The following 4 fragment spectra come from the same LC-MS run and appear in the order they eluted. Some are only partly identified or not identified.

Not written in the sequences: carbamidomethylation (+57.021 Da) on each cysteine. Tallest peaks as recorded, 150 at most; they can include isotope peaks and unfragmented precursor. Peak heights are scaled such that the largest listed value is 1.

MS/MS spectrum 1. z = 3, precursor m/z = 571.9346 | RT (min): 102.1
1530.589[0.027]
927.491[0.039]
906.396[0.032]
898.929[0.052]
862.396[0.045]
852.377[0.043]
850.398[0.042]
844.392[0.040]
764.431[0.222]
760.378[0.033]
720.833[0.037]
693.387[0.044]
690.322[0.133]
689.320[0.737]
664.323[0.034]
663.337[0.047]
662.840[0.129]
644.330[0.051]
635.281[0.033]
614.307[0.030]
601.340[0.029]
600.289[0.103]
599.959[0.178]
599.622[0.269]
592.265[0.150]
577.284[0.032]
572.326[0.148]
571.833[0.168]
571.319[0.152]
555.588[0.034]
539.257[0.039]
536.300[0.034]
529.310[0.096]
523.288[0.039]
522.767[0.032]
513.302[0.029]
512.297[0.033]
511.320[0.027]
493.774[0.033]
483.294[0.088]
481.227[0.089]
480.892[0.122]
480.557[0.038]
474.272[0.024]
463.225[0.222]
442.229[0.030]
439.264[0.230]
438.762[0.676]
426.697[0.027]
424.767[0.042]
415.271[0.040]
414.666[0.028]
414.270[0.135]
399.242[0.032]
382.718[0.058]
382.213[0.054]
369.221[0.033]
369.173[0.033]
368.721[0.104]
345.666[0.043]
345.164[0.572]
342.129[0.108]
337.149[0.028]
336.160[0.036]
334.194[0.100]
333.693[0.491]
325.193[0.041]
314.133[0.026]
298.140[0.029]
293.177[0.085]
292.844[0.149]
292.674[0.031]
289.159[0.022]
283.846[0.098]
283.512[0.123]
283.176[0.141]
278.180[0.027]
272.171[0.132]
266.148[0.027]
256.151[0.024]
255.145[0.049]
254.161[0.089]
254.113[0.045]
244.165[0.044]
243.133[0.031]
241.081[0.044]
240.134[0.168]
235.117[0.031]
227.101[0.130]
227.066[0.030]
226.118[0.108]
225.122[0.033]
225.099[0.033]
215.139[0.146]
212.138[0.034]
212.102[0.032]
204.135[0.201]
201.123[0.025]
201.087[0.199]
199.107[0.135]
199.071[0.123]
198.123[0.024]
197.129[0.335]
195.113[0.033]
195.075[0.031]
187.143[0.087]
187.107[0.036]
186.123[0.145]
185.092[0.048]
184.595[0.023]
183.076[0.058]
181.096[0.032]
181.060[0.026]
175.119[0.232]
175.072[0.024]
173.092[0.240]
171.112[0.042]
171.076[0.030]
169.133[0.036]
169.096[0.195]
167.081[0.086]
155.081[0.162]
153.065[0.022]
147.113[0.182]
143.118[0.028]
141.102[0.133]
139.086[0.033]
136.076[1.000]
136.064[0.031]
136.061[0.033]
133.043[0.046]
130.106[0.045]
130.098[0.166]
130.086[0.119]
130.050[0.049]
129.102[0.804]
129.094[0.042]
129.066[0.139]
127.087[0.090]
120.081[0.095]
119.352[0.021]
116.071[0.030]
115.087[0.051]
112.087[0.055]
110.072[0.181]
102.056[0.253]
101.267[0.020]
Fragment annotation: [(175.12, "y1"), (463.23, "y4"), (592.27, "y5"), (689.32, "y6"), (345.16, "y6^2"), (852.38, "y7"), (426.70, "y7^2"), (862.40, "b8"), (336.16, "y6-H2O^2"), (906.40, "y8-NH3"), (167.08, "b2-H3PO4"), (254.11, "b3-H3PO4"), (382.21, "b4-H3PO4"), (240.13, "b5-H3PO4^2"), (693.39, "b7-H3PO4"), (764.43, "b8-H3PO4"), (844.39, "b8-H2O"), (382.72, "b8-H3PO4^2"), (927.49, "b9-H3PO4"), (314.13, "int. PES"), (102.06, "E immonium"), (112.09, "R-NH3 immonium"), (136.08, "Y immonium"), (345.67, "y6^2+i"), (690.32, "y6+i")]
Peptide call: S[+79.9663]PSKPTLAYPESNSR 75%; alternatively SPS[+79.9663]KPTLAYPESNSR 15%; alternatively SPSKPT[+79.9663]LAYPESNSR 5%
The site of the modification is ambiguous.

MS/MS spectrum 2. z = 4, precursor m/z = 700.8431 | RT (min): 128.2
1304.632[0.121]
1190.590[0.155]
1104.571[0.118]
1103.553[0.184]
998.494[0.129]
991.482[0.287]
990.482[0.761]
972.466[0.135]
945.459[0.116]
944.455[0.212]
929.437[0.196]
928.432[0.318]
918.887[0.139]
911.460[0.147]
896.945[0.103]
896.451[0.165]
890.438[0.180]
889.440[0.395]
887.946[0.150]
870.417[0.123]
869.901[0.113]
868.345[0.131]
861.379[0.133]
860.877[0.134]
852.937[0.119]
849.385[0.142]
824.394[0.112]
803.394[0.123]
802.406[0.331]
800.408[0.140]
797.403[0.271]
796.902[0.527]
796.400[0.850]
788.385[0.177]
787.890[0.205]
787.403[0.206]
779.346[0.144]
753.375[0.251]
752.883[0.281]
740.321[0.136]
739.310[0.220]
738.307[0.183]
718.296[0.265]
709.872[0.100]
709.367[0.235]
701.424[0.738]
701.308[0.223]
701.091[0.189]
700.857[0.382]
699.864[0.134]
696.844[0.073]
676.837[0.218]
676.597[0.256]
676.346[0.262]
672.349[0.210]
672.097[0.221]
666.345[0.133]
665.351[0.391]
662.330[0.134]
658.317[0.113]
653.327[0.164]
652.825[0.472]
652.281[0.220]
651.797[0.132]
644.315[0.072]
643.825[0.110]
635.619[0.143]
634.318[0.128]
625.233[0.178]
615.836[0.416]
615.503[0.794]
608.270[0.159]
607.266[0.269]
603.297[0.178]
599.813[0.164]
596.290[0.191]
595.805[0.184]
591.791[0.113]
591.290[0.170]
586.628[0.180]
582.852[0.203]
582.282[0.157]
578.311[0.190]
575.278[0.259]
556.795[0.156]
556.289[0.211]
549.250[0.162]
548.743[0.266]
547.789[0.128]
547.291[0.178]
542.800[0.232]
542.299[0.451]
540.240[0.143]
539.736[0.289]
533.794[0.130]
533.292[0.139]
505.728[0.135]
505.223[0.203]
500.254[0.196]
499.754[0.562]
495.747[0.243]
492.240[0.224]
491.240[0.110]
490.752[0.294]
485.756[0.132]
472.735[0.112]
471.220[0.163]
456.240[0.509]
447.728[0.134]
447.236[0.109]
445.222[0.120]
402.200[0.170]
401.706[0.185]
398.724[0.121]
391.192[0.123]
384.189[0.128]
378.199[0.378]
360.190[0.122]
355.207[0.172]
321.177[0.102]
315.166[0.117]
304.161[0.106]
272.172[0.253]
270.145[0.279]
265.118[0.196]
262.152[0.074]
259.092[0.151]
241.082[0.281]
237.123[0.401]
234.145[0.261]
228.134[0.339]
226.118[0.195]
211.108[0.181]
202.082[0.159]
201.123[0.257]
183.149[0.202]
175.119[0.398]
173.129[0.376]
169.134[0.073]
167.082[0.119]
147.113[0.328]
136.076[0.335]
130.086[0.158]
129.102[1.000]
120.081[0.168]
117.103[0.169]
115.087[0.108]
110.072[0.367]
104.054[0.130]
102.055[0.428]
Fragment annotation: [(147.11, "y1"), (234.15, "y2"), (321.18, "y3"), (378.20, "y4"), (578.31, "y6"), (665.35, "y7"), (802.41, "y8"), (401.71, "y8^2"), (889.44, "y9"), (445.22, "y9^2"), (990.48, "y10"), (495.75, "y10^2"), (1103.55, "y11"), (1190.59, "y12"), (595.81, "y12^2"), (1304.63, "y13"), (652.83, "y13^2"), (709.37, "y14^2"), (752.88, "y15^2"), (796.40, "y16^2"), (852.94, "y17^2"), (896.45, "y18^2"), (505.22, "b8^2"), (548.74, "b9^2"), (849.39, "b15^2"), (129.10, "y1-H2O"), (130.09, "y1-NH3"), (360.19, "y4-H2O"), (972.47, "y10-H2O"), (643.83, "y13-H2O^2"), (644.32, "y13-NH3^2"), (787.40, "y16-H2O^2"), (787.89, "y16-NH3^2"), (887.95, "y18-NH3^2"), (355.21, "b6-H3PO4^2"), (398.72, "b7-H3PO4^2"), (911.46, "b8-H3PO4"), (456.24, "b8-H3PO4^2"), (998.49, "b9-H3PO4"), (499.75, "b9-H3PO4^2"), (539.74, "b9-H2O^2"), (556.29, "b10-H3PO4^2"), (599.81, "b11-H3PO4^2"), (800.41, "b15-H3PO4^2"), (676.35, "parent-H3PO4^4"), (173.13, "int. SI-CO"), (201.12, "int. SI"), (202.08, "int. NS"), (228.13, "int. LN"), (315.17, "int. SLN"), (402.20, "int. SSLN"), (110.07, "H immonium"), (500.25, "b9-H3PO4^2+i"), (505.73, "b8^2+i"), (540.24, "b9-H2O^2+i"), (556.80, "b10-H3PO4^2+i"), (653.33, "y13^2+i"), (676.60, "parent-H3PO4^4+i"), (709.87, "y14^2+i"), (788.39, "y16-NH3^2+i"), (796.90, "y16^2+i"), (797.40, "y16^2+2i"), (890.44, "y9+i"), (896.95, "y18^2+i"), (991.48, "y10+i")]
Peptide call: IKRQNS[+79.9663]SDSISSLNSITSHSSIGSSK 85%; alternatively IKRQNSS[+79.9663]DSISSLNSITSHSSIGSSK 15%
The site of the modification is ambiguous.

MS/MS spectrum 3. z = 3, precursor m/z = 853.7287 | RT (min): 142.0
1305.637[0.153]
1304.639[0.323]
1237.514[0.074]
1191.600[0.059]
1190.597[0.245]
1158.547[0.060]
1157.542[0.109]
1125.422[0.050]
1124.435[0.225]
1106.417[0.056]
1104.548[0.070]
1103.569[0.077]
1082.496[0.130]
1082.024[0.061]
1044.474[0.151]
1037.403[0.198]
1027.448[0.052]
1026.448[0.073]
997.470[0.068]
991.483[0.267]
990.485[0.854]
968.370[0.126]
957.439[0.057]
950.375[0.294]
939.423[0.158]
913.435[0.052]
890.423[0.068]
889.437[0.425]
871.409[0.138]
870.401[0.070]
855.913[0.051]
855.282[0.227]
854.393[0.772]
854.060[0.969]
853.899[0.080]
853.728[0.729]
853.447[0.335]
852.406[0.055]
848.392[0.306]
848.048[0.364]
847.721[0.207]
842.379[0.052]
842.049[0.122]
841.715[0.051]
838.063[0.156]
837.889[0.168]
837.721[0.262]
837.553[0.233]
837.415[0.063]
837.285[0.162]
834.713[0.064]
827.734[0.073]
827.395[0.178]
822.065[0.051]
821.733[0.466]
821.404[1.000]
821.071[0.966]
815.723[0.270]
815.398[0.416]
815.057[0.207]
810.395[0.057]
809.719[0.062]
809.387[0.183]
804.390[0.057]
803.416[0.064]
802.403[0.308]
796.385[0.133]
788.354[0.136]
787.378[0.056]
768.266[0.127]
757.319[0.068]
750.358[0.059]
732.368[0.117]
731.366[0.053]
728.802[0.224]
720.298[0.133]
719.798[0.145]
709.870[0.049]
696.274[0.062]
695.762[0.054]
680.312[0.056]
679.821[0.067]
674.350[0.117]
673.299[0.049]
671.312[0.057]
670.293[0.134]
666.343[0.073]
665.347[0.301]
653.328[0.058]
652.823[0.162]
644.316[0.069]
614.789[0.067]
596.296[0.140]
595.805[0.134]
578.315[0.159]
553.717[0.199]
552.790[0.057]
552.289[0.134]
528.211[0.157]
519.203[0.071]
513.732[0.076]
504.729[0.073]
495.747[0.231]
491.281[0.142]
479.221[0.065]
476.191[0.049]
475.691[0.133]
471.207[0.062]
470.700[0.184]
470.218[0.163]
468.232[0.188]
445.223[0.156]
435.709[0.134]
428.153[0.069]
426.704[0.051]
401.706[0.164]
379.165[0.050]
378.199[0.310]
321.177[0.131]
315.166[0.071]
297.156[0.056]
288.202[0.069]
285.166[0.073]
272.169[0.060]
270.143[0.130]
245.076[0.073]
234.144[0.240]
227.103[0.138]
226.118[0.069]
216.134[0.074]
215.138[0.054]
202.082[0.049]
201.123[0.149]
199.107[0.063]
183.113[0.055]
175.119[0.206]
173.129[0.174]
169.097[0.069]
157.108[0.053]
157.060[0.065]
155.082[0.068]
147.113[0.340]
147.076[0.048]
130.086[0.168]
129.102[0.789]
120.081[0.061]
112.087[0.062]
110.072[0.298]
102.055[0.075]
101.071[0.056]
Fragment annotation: [(147.11, "y1"), (234.14, "y2"), (321.18, "y3"), (378.20, "y4"), (491.28, "y5"), (578.32, "y6"), (665.35, "y7"), (802.40, "y8"), (401.71, "y8^2"), (889.44, "y9"), (445.22, "y9^2"), (990.49, "y10"), (495.75, "y10^2"), (1103.57, "y11"), (552.29, "y11^2"), (1190.60, "y12"), (595.81, "y12^2"), (1304.64, "y13"), (652.82, "y13^2"), (285.17, "b2"), (768.27, "b6"), (428.15, "b7^2"), (528.21, "b9^2"), (728.80, "b13^2"), (129.10, "y1-H2O"), (130.09, "y1-NH3"), (216.13, "y2-H2O"), (644.32, "y13-NH3^2"), (468.23, "b4-H3PO4"), (670.29, "b6-H3PO4"), (757.32, "b7-H3PO4"), (837.29, "b7-H2O"), (379.17, "b7-H3PO4^2"), (870.40, "b8-H3PO4"), (950.38, "b8-H2O"), (435.71, "b8-H3PO4^2"), (475.69, "b8-H2O^2"), (957.44, "b9-H3PO4"), (1037.40, "b9-H2O"), (479.22, "b9-H3PO4^2"), (519.20, "b9-H2O^2"), (1044.47, "b10-H3PO4"), (1124.44, "b10-H2O"), (1125.42, "b10-NH3"), (1157.54, "b11-H3PO4"), (1237.51, "b11-H2O"), (679.82, "b13-H3PO4^2"), (719.80, "b13-H2O^2"), (1082.50, "b20-H2O^2"), (821.07, "parent-H3PO4^3"), (847.72, "parent-H2O^3"), (848.05, "parent-NH3^3"), (853.73, "parent^3"), (173.13, "int. SI-CO"), (183.11, "int. SI-H2O"), (201.12, "int. SI"), (202.08, "int. NS"), (215.14, "int. IT"), (297.16, "int. SLN-H2O"), (315.17, "int. SLN"), (101.07, "Q immonium"), (110.07, "H immonium"), (112.09, "R-NH3 immonium"), (476.19, "b8-H2O^2+i"), (552.79, "y11^2+i"), (653.33, "y13^2+i"), (720.30, "b13-H2O^2+i"), (821.40, "parent-H3PO4^3+i"), (821.73, "parent-H3PO4^3+2i"), (822.07, "parent-H3PO4^3+3i"), (854.06, "parent^3+i"), (854.39, "parent^3+2i"), (991.48, "y10+i"), (1158.55, "b11-H3PO4+i"), (1191.60, "y12+i"), (1305.64, "y13+i")]
Peptide call: RQNS[+79.9663]SDSISSLNSITSHSSIGSSK 85%; alternatively RQNSS[+79.9663]DSISSLNSITSHSSIGSSK 15%
The site of the modification is ambiguous.

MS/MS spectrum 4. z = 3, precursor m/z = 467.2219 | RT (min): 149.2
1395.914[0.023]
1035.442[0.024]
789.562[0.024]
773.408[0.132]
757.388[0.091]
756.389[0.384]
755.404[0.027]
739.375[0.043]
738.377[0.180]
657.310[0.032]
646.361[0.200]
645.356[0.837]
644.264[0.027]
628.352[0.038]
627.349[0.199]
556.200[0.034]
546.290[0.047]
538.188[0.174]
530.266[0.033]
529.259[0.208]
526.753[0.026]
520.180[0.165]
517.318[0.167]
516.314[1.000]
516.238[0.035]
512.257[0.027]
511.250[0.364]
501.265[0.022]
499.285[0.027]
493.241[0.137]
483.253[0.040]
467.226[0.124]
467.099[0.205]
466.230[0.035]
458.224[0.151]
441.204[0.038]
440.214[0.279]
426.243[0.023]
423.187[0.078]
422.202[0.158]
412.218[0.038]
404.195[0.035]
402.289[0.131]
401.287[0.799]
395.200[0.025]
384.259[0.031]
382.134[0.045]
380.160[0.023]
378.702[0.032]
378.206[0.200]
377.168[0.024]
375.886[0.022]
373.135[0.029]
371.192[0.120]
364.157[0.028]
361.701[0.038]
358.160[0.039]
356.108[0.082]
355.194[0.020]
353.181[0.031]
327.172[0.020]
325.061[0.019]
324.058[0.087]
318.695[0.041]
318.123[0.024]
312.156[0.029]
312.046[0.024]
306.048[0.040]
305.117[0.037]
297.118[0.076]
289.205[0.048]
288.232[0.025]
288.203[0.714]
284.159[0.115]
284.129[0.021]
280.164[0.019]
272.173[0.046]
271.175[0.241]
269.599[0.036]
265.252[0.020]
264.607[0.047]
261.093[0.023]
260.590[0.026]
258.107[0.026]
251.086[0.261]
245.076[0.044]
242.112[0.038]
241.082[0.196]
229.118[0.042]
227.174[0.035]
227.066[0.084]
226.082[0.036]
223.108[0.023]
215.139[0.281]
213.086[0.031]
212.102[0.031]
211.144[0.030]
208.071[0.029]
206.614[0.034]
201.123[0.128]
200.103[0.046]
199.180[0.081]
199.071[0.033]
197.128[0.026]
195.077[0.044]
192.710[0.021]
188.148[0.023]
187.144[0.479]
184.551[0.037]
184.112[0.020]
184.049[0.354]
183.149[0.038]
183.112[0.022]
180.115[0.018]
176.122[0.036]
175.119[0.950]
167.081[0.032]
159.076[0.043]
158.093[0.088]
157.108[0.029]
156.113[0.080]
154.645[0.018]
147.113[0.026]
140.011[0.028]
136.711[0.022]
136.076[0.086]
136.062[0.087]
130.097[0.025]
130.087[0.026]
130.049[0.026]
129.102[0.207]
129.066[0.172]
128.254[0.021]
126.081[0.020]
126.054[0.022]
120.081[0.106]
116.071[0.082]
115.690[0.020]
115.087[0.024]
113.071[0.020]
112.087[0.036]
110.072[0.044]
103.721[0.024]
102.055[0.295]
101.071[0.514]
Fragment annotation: [(175.12, "y1"), (288.20, "y2"), (401.29, "y3"), (516.31, "y4"), (645.36, "y5"), (773.41, "y6"), (215.14, "b2"), (382.13, "b3"), (556.20, "b5"), (157.11, "y1-H2O"), (158.09, "y1-NH3"), (271.18, "y2-NH3"), (384.26, "y3-NH3"), (499.29, "y4-NH3"), (627.35, "y5-H2O"), (755.40, "y6-H2O"), (756.39, "y6-NH3"), (378.21, "y6-H2O^2"), (197.13, "b2-H2O"), (284.16, "b3-H3PO4"), (371.19, "b4-H3PO4"), (458.22, "b5-H3PO4"), (538.19, "b5-H2O"), (529.26, "b6-H3PO4"), (187.14, "a2"), (159.08, "int. SA"), (199.18, "int. II-CO"), (200.10, "int. AQ"), (201.12, "int. DI-CO"), (227.07, "int. ED-H2O"), (227.17, "int. II"), (229.12, "int. DI"), (245.08, "int. ED"), (258.11, "int. QE"), (358.16, "int. EDI"), (373.14, "int. QED"), (101.07, "Q immonium"), (102.06, "E immonium"), (112.09, "R-NH3 immonium"), (176.12, "y1+i"), (188.15, "a2+i"), (289.21, "y2+i"), (402.29, "y3+i"), (517.32, "y4+i"), (530.27, "b6-H3PO4+i"), (628.35, "y5-H2O+i"), (646.36, "y5+i"), (757.39, "y6-NH3+i")]
Peptide call: TLS[+79.9663]SSAQEDIIR 85%; alternatively TLSS[+79.9663]SAQEDIIR 10%
The site of the modification is ambiguous.

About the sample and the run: Taxon: Homo sapiens. Recorded for this sample: health: multiple myeloma; strain: MM.1S; extract: phosphopeptide enrichment (Fe3+-IMAC). Peptides were generated by digestion with trypsin. Spectra from Q Exactive Plus, fragmentation method HCD.